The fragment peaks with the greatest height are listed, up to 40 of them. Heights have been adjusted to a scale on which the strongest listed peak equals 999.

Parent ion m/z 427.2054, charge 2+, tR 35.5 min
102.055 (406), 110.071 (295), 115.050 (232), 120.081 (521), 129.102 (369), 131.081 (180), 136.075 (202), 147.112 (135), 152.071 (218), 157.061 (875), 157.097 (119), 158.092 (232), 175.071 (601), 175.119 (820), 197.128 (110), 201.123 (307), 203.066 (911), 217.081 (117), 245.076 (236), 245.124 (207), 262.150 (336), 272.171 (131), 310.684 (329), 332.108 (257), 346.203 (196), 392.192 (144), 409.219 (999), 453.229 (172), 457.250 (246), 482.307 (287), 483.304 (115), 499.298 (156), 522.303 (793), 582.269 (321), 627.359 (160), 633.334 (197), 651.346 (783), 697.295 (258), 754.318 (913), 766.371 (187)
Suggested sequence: SDELFSR (99%)
PTMs: none; Monoisotopic mass: 852.3977 Da; Error: -1.8 ppm; Cleavages seen: 6 of 6; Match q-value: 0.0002; Organism: Drosophila melanogaster
Peak assignments: E immonium at 102.055; F immonium at 120.081; y1-NH3 at 158.092; a2 at 175.071; y1 at 175.119; b2 at 203.066; internal DE-CO at 217.081; internal DE at 245.076; y2-NH3 at 245.124; y2 at 262.150; b3 at 332.108; y3-NH3 at 392.192; y3 at 409.219; y4 at 522.303; y5-H2O at 633.334; y5 at 651.346; y6 at 766.371

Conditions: Sample origin: Drosophila melanogaster. Protein cleavage by trypsin. Tandem mass spectra were obtained on Q Exactive by means of HCD fragmentation.